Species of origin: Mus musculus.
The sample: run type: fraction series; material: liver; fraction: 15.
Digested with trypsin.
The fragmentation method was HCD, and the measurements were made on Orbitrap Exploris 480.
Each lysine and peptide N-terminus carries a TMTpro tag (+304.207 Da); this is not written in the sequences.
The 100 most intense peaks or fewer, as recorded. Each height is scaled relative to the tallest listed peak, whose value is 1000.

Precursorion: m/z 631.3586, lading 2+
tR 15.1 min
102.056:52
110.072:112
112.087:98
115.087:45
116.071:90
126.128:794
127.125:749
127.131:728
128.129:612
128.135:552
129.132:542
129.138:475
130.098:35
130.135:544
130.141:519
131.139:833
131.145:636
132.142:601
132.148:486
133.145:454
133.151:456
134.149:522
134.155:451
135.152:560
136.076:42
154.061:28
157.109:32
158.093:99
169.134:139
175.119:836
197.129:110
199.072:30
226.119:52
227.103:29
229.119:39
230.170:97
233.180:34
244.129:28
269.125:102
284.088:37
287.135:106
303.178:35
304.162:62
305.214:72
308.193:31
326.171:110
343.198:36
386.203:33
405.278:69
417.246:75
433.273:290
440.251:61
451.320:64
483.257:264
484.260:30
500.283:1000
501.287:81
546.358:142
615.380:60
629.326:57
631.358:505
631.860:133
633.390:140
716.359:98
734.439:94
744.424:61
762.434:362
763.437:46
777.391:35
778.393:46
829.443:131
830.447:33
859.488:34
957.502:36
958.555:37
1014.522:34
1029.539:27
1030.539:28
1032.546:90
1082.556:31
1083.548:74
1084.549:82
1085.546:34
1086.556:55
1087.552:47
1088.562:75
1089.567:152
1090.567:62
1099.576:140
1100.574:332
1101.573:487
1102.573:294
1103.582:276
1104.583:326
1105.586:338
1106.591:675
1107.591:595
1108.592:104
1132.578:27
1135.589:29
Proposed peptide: QLSEPVER
P(correct): 99%
Elemental formula: C48[13C]7H93N13[15N]2O18 | Matched intensity: 74% | Source protein: La-related protein 4B (Larp4b, Q6A0A2) | Protein positions: 688-695 | Protein's organism: Mus musculus | Residues whose order the peaks leave open: none
Ion assignments: 102.056 [E immonium], 112.087 [R-NH3 immonium], 126.128 [tag reporter], 127.125 [tag reporter], 127.131 [tag reporter], 128.129 [tag reporter], 128.135 [tag reporter], 129.132 [tag reporter], 129.138 [tag reporter], 130.135 [tag reporter], 130.141 [tag reporter], 131.139 [tag reporter], 131.145 [tag reporter], 132.142 [tag reporter], 132.148 [tag reporter], 133.145 [tag reporter], 133.151 [tag reporter], 134.149 [tag reporter], 134.155 [tag reporter], 135.152 [tag reporter], 157.109 [y1-H2O], 158.093 [y1-NH3], 169.134 [int. PV-CO], 175.119 [y1], 197.129 [int. PV], 227.103 [int. EP], 229.119 [int. VE], 287.135 [y2-NH3], 304.162 [y2], 305.214 [intact tag], 326.171 [int. EPV], 386.203 [y3-NH3], 405.278 [a1], 433.273 [b1], 483.257 [y4-NH3], 484.260 [y4-NH3 M+1], 500.283 [y4], 501.287 [y4 M+1], 546.358 [b2], 615.380 [b3-H2O], 629.326 [y5], 631.358 [prec^2], 631.860 [prec^2 M+1], 633.390 [b3], 716.359 [y6], 734.439 [a4], 744.424 [b4-H2O], 762.434 [b4], 763.437 [b4 M+1], 829.443 [y7], 830.447 [y7 M+1], 859.488 [b5], 958.555 [b6]